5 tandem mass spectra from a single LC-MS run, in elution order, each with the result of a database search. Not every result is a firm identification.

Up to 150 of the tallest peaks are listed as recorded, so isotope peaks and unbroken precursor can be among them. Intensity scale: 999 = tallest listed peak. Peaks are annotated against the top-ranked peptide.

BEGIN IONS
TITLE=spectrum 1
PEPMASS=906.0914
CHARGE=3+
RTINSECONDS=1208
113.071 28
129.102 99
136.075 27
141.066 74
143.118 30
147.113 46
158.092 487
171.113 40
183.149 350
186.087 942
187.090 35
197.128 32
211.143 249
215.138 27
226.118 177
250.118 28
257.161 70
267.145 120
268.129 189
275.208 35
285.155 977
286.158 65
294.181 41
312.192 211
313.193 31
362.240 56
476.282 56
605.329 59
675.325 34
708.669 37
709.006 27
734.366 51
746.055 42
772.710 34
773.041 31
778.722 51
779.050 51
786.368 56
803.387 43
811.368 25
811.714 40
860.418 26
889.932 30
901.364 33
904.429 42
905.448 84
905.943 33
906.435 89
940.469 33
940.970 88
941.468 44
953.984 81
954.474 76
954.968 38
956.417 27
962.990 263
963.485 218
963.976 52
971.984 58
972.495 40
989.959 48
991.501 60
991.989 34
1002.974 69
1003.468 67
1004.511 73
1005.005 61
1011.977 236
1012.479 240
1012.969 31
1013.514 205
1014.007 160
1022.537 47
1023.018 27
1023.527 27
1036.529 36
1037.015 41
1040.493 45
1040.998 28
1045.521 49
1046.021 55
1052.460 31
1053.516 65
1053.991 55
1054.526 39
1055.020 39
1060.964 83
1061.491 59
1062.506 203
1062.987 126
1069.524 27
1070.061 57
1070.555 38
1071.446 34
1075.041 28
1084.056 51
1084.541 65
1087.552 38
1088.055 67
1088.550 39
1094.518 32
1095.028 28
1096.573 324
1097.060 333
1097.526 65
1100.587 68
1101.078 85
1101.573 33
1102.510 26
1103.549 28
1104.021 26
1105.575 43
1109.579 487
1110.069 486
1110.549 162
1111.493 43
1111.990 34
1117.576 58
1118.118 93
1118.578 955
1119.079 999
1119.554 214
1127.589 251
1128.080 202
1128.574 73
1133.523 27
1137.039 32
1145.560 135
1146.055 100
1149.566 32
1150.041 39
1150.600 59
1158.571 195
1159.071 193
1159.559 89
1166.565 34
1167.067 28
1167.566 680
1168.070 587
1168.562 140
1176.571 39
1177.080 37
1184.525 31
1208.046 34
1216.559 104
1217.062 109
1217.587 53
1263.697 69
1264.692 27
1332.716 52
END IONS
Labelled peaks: 147.11: y1 +K, 275.21: y2 +K, 362.24: y3 +S, 476.28: y4 +N, 605.33: y5 +E, 734.37: y6 +E, 901.36: y7 +S(+79.97), 1060.96: y17(2+), 1111.49: y18(2+) +T, 1216.56: y20(2+) +PI, 186.09: b2 +NA, 285.16: b3 +V, 129.10: y1-18, 803.39: y7-98, 904.43: y8-98, 1184.53: y10-98, 1011.98: y17-98(2+), 1052.46: y17-17(2+), 1062.51: y18-98(2+), 1167.57: y20-98(2+), 1208.05: y20-17(2+), 267.15: b3-18, 268.13: b3-17, 158.09: a2, 257.16: a3, 294.18: internal PIT-18, 312.19: internal PIT, 187.09: b2 13C, 286.16: b3 13C, 313.19: internal PIT 13C, 1012.48: y17-98(2+) 13C, 1111.99: y18(2+) 13C, 1168.07: y20-98(2+) 13C, 1168.56: y20-98(2+) 13C2, 1217.06: y20(2+) 13C
Top candidate: NAVPITPTLNREQLS(+79.97)TS(+79.97)EENSKK [0.85]
Chemical formula: C107H184N32O46P2 | Backbone bonds with an ion: 11 of 22

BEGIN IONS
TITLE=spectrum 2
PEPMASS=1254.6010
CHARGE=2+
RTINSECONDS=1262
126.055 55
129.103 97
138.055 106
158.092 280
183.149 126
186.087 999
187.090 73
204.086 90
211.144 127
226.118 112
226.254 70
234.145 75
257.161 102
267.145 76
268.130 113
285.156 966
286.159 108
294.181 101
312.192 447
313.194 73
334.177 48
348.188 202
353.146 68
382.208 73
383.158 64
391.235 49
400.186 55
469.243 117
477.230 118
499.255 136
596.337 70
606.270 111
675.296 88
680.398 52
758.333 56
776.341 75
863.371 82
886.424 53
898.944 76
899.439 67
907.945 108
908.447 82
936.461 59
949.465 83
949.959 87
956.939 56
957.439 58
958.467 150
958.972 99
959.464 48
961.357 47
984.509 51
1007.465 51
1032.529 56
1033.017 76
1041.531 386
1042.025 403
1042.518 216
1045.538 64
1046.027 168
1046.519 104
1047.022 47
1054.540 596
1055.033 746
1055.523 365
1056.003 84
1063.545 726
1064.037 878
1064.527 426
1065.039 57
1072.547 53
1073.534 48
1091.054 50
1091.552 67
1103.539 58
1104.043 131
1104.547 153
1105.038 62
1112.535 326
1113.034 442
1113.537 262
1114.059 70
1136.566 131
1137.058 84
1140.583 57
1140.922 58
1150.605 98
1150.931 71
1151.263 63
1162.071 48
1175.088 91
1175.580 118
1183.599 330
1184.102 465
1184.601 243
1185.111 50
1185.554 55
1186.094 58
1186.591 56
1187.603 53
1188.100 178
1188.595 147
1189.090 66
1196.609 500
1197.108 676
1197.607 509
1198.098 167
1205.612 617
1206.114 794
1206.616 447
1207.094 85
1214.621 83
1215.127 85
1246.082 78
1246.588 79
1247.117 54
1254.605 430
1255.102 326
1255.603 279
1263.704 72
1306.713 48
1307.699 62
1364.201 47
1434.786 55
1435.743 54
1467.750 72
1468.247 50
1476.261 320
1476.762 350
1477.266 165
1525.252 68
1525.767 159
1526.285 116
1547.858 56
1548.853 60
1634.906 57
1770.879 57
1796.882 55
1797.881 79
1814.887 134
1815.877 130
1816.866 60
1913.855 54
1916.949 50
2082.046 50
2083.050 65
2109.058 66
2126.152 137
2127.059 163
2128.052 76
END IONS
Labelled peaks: 234.15: y2 +SK, 348.19: y3 +N, 477.23: y4 +E, 606.27: y5 +E, 961.36: y8 +STS(+79.97), 956.94: y16(2+), 1007.47: y17(2+) +T, 1112.54: y19(2+) +PI, 1162.07: y20(2+) +V, 186.09: b2 +NA, 285.16: b3 +V, 382.21: b4 +P, 596.34: b6 +IT, 1306.71: b12, 1434.79: b13 +Q, 1547.86: b14 +L, 1634.91: b15 +S, 129.10: y1-18, 675.30: y6-98, 776.34: y7-98, 863.37: y8-98, 1814.89: y16-98, 907.95: y16-98(2+), 958.47: y17-98(2+), 1063.55: y19-98(2+), 1103.54: y19-18(2+), 267.15: b3-18, 268.13: b3-17, 158.09: a2, 257.16: a3, 1205.61: p-98(2+), 1246.08: p-17(2+), 1254.61: p(2+), 183.15: internal PI-28, 211.14: internal PI, 294.18: internal PIT-18, 312.19: internal PIT, 187.09: b2 13C, 286.16: b3 13C, 313.19: internal PIT 13C, 908.45: y16-98(2+) 13C, 957.44: y16(2+) 13C, 958.97: y17-98(2+) 13C, 1104.04: y19-18(2+) 13C, 1104.55: y19-18(2+) 13C2, 1113.03: y19(2+) 13C, 1113.54: y19(2+) 13C2, 1206.11: p-98(2+) 13C, 1206.62: p-98(2+) 13C2, 1246.59: p-17(2+) 13C, 1255.10: p(2+) 13C, 1255.60: p(2+) 13C2, 1548.85: b14 13C, 1815.88: y16-98 13C, 1816.87: y16-98 13C2
Top candidate: NAVPITPTLNREQLSTS(+79.97)EENSK [0.85] or NAVPITPTLNREQLST(+79.97)SEENSK [0.10]
These differ only in where the modification sits.
Chemical formula: C101H171N30O42P | Backbone bonds with an ion: 13 of 21

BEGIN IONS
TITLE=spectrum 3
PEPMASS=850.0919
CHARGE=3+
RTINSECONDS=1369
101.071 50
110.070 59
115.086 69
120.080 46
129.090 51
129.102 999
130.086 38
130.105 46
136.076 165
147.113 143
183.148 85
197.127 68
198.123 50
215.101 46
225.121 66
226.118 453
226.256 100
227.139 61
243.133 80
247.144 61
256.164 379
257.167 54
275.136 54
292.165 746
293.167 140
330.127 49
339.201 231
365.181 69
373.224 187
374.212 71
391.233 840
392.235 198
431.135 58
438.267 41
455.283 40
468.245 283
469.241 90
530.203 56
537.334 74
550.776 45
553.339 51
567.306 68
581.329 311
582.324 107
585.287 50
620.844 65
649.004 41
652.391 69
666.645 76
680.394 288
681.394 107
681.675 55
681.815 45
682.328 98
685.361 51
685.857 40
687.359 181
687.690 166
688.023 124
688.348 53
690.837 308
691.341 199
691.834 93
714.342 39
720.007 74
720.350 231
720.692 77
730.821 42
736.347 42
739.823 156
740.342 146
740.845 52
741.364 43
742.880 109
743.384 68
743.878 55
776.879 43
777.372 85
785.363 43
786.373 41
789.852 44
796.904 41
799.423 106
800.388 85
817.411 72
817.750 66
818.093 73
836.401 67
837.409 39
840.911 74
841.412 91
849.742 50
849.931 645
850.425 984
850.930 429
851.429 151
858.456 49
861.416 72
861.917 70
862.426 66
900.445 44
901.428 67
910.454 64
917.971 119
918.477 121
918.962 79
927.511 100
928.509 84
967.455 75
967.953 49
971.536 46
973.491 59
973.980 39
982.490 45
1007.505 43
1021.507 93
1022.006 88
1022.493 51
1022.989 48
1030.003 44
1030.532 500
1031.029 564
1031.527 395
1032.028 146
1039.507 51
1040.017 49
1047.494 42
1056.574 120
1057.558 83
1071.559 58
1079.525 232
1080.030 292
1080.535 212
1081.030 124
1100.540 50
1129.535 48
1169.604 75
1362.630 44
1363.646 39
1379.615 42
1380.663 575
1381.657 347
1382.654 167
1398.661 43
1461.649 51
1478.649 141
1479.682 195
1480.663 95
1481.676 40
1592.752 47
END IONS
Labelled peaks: 147.11: y1 +K, 365.18: y3 +SM, 1100.54: y9, 550.78: y9(2+), 1478.65: y12 +PNS(+79.97), 739.82: y12(2+), 1079.53: y18(2+), 292.17: b2 +YK, 391.23: b3 +V, 858.46: b7, 971.54: b8 +I, 967.46: b16(2+), 129.10: y1-18, 130.09: y1-17, 585.29: y10-98(2+), 1380.66: y12-98, 690.84: y12-98(2+), 730.82: y12-18(2+), 796.90: y14-98(2+), 861.42: y15-98(2+), 901.43: y15-18(2+), 917.97: y16-98(2+), 1022.49: y17-17(2+), 1030.53: y18-98(2+), 275.14: b2-17, 373.22: b3-18, 374.21: b3-17, 330.13: internal AEE, 339.20: internal PQL, 438.27: internal VPQL, 455.28: internal LEIV, 468.25: internal PQLE, 581.33: internal PQLEI, 680.39: internal PQLEIV, 101.07: Q immonium, 110.07: H immonium, 136.08: Y immonium, 130.11: y1-18 13C, 293.17: b2 13C, 392.24: b3 13C, 681.39: internal PQLEIV 13C, 691.34: y12-98(2+) 13C, 861.92: y15-98(2+) 13C, 862.43: y15-98(2+) 13C2, 918.48: y16-98(2+) 13C, 967.95: b16(2+) 13C, 1022.99: y17-17(2+) 13C, 1031.03: y18-98(2+) 13C, 1031.53: y18-98(2+) 13C2, 1032.03: y18-98(2+) 13C3, 1080.03: y18(2+) 13C, 1080.54: y18(2+) 13C2, 1081.03: y18(2+) 13C3, 1381.66: y12-98 13C, 1382.65: y12-98 13C2
Top candidate: YKVPQLEIVPNS(+79.97)AEERLHSMK [0.98]
Chemical formula: C109H179N30O36PS | Backbone bonds with an ion: 9 of 20

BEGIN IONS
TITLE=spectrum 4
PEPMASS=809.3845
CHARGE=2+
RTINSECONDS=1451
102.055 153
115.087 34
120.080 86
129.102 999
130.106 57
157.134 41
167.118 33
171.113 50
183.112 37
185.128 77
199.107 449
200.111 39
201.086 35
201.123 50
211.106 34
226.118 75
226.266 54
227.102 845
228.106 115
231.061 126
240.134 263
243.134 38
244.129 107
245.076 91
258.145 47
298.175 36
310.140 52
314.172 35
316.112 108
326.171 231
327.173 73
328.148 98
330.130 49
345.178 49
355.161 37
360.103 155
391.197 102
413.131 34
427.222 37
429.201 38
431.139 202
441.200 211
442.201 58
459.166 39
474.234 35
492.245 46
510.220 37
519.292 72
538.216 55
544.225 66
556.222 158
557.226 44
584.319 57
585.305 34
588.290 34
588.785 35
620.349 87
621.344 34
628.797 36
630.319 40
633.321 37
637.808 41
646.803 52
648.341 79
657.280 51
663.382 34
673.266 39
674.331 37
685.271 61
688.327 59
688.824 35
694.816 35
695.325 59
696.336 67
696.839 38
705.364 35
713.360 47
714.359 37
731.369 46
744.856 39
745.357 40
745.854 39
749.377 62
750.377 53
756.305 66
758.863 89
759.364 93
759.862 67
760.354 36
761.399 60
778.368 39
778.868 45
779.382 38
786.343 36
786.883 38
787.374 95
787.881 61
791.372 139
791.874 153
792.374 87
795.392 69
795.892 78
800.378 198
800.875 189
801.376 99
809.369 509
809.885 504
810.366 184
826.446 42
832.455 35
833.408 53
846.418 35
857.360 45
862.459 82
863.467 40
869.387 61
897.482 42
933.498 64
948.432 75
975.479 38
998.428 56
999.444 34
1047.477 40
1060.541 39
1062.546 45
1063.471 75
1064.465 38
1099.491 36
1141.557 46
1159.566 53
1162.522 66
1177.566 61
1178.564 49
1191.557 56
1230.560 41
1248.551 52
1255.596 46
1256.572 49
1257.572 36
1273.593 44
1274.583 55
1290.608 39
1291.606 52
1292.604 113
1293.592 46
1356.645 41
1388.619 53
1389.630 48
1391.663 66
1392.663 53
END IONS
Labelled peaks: 244.13: y2 +D(-18.01)K, 391.20: y3 +F, 519.29: y4 +K, 648.34: y5 +E, 832.46: y7 +AL, 1191.56: y10 +DDE, 1290.61: y11 +V, 758.86: y13(2+) +PE, 199.11: b2 +TP, 328.15: b3 +E, 427.22: b4 +V, 657.28: b6 +DD, 857.36: b8 +EA, 1099.49: b10 +LE, 129.10: y1-18, 226.12: y2-18, 227.10: y2-17, 630.32: y5-18, 1273.59: y11-17, 310.14: b3-18, 1356.65: b12-18, 171.11: a2, 800.38: p-18(2+), 314.17: internal EAL, 316.11: internal DEA, 326.17: internal PEV, 330.13: internal VDD, 360.10: internal DDE, 429.20: internal DEAL, 431.14: internal DDEA, 441.20: internal PEVD, 556.22: internal PEVDD, 685.27: internal PEVDDE, 102.06: E immonium, 120.08: F immonium, 130.11: y1-18 13C, 200.11: b2 13C, 228.11: y2-17 13C, 327.17: internal PEV 13C, 442.20: internal PEVD 13C, 557.23: internal PEVDD 13C, 759.36: y13(2+) 13C, 759.86: y13(2+) 13C2, 800.88: p-18(2+) 13C, 801.38: p-18(2+) 13C2, 1291.61: y11 13C
Top candidate: TPEVDDEALEKFD(-18.01)K [0.80]

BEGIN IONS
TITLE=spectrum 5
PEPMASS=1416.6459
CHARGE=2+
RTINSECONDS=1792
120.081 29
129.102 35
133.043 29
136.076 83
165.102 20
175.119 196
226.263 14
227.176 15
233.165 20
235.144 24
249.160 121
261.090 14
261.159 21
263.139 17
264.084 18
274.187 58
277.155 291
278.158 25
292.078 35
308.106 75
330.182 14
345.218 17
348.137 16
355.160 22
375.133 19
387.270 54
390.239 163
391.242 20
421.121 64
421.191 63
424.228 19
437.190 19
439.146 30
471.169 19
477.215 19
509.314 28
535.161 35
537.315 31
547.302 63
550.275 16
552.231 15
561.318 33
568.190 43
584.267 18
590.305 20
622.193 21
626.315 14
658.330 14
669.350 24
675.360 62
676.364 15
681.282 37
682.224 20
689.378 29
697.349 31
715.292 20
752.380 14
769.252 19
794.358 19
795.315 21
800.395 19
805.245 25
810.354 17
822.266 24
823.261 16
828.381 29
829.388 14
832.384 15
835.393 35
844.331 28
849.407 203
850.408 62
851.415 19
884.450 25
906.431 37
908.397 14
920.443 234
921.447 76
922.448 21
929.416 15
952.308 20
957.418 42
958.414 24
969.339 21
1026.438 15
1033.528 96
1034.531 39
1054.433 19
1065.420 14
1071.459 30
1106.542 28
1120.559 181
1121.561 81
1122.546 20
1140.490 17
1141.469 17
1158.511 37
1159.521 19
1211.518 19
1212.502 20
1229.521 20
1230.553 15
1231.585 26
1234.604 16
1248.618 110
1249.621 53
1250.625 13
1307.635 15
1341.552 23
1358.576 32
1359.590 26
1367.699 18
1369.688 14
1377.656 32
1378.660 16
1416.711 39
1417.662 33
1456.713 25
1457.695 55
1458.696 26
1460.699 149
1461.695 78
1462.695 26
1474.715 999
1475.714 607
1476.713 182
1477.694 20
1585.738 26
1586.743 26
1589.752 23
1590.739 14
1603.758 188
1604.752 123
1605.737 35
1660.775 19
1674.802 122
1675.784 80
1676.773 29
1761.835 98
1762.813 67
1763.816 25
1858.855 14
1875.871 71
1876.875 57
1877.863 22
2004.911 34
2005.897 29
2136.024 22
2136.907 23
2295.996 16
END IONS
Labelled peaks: 175.12: y1 +R, 274.19: y2 +V, 387.27: y3 +L, 547.30: y4 +C(+57.02), 675.36: y5 +Q, 849.41: y6 +C(+71.04), 920.44: y7 +A, 1033.53: y8 +L, 1120.56: y9 +S, 1248.62: y10 +Q, 1377.66: y11 +E, 1474.72: y12 +P, 1603.76: y13 +E, 1674.80: y14 +A, 1761.84: y15 +S, 1875.87: y16 +N, 2004.91: y17 +E, 2296.00: y19 +C(+57.02)M, 277.16: b2 +YL, 390.24: b3 +L, 828.38: b6 +FC(+57.02)M, 957.42: b7 +E, 1071.46: b8 +N, 1358.58: b11 +SAE, 658.33: y5-17, 832.38: y6-17, 1231.59: y10-17, 1456.71: y12-18, 1457.70: y12-17, 1585.74: y13-18, 1858.86: y16-17, 1054.43: b8-17, 1140.49: b9-18, 1141.47: b9-17, 1211.52: b10-18, 1212.50: b10-17, 1341.55: b11-17, 249.16: a2, 227.18: internal LL, 233.17: internal LF-28, 261.09: internal ME, 261.16: internal LF, 264.08: internal C(+57.02)M-28, 292.08: internal C(+57.02)M, 308.11: internal FC(+57.02), 355.16: internal PEQ, 375.13: internal MEN, 421.12: internal C(+57.02)ME, 421.19: internal LFC(+57.02), 439.15: internal FC(+57.02)M, 535.16: internal C(+57.02)MEN, 552.23: internal LFC(+57.02)M, 568.19: internal FC(+57.02)ME, 626.32: internal PEQSLA, 120.08: F immonium, 133.04: C(cam) immonium, 136.08: Y immonium, 278.16: b2 13C, 391.24: b3 13C, 676.36: y5 13C, 829.39: b6 13C, 850.41: y6 13C, 851.42: y6 13C2, 921.45: y7 13C, 922.45: y7 13C2, 958.41: b7 13C, 1034.53: y8 13C, 1121.56: y9 13C, 1249.62: y10 13C, 1250.63: y10 13C2, 1359.59: b11 13C, 1378.66: y11 13C, 1458.70: y12-17 13C, 1475.71: y12 13C, 1476.71: y12 13C2, 1586.74: y13-18 13C, 1604.75: y13 13C, 1876.88: y16 13C, 1877.86: y16 13C2
Top candidate: YLLFC(+57.02)MENSAEPEQSLAC(+71.04)QC(+57.02)LVR [0.90]
Chemical formula: C120H190N32O39S4 | Backbone bonds with an ion: 20 of 22

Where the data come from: Sample from Homo sapiens. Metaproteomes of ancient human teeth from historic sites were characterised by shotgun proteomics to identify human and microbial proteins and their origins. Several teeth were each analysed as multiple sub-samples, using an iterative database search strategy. Protease for the digest: trypsin. Instrument | Orbitrap Exploris 480.